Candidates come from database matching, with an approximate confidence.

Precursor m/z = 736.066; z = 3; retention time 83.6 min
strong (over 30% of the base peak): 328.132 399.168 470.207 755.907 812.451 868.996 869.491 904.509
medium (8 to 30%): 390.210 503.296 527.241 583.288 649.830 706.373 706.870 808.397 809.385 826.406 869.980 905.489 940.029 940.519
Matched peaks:
649.830: y12^2
706.373: y13^2 +L
755.907: y14^2 +V
812.451: y15^2 +I
868.996: y16^2 +L
904.509: y17^2 +A
940.029: y18^2 +A
328.132: b3 +C(pyrocam)LA
399.168: b4 +A
470.207: b5 +A
583.288: b6 +L
706.870: y13^2 13C
869.491: y16^2 13C
Assignment: C(pyrocam)LAAALIVLTESGRSAHQVAR (confidence 40%)

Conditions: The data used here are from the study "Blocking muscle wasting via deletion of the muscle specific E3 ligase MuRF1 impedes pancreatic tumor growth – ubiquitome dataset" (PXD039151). The sample comes from Mus musculus. The sample: material: tibialis anterior muscle (pooled); extract: diGly (K-ε-GG) ubiquitin remnant peptide enrichment. Protease for the digest: trypsin. Instrument used: Orbitrap Fusion Lumos. Fragmentation used: HCD.